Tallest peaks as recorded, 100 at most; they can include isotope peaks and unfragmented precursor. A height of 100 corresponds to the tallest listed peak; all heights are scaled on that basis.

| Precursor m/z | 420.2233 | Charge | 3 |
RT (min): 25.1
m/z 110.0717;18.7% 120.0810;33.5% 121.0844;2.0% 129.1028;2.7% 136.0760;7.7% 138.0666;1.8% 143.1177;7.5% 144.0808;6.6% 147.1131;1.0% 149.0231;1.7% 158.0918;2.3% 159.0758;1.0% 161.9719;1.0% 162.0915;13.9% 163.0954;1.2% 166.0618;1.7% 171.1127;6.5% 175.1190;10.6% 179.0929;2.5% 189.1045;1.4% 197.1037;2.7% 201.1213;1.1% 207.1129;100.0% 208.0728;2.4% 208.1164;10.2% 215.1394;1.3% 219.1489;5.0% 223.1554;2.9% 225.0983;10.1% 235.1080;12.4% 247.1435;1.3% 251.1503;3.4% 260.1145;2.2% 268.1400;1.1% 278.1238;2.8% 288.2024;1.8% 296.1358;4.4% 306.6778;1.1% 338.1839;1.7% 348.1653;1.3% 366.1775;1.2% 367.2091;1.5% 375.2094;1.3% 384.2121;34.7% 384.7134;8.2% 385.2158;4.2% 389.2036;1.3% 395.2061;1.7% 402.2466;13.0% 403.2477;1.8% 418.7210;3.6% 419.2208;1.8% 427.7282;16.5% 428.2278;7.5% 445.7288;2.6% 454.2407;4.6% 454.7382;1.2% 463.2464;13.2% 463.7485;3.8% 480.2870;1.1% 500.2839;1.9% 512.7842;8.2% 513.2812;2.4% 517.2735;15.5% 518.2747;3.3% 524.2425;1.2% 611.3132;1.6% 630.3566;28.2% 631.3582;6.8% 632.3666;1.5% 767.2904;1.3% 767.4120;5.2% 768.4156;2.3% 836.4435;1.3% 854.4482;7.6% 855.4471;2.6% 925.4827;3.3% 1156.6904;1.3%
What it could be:
1. SFVASHLDNIR (confident, 99%)
Mods: none; Theoretical neutral mass: 1257.6466 Da; Bond coverage: 9 of 10; Source protein: Apolipoprotein B-100 (apoba, A0A1S3SQ44); Protein's organism: Salmo salar; Precursor neutral mass: 1257.648 Da
Peak annotations:
110.0717	immonium H
120.0810	immonium F
121.0844	immonium F isotope
143.1177	internal VA-CO
158.0918	y1-NH3
159.0758	internal AS
171.1127	internal VA
175.1190	y1
197.1037	internal SH-CO
207.1129	a2
208.1164	a2 isotope
219.1489	internal FV-CO
223.1554	internal HL-CO
225.0983	internal SH
235.1080	b2
247.1435	internal FV
251.1503	internal HL
278.1238	internal ASH-H2O
288.2024	y2
296.1358	internal ASH
306.6778	y5-H2O 2+
338.1839	internal SHL
366.1775	internal HLD
375.2094	y6-H2O 2+
384.2121	y6 2+
384.7134	y6 2+ isotope
385.2158	y6 2+ 2nd isotope
395.2061	internal VASH
402.2466	y3
403.2477	y3 isotope
427.7282	y7 2+
428.2278	y7 2+ isotope
454.2407	y8-H2O 2+
454.7382	y8-H2O 2+ isotope
463.2464	y8 2+
463.7485	y8 2+ isotope
512.7842	y9 2+
513.2812	y9 2+ isotope
517.2735	y4
518.2747	y4 isotope
630.3566	y5
631.3582	y5 isotope
632.3666	y5 2nd isotope
767.4120	y6
768.4156	y6 isotope
836.4435	y7-H2O
854.4482	y7
855.4471	y7 isotope
925.4827	y8

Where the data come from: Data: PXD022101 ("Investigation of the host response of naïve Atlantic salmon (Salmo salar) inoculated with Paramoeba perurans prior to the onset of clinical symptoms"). The sample is from Salmo salar. Sample details: material: blood serum. Digestion: trypsin. Fragmentation was carried out by HCD, with Q Exactive as the instrument.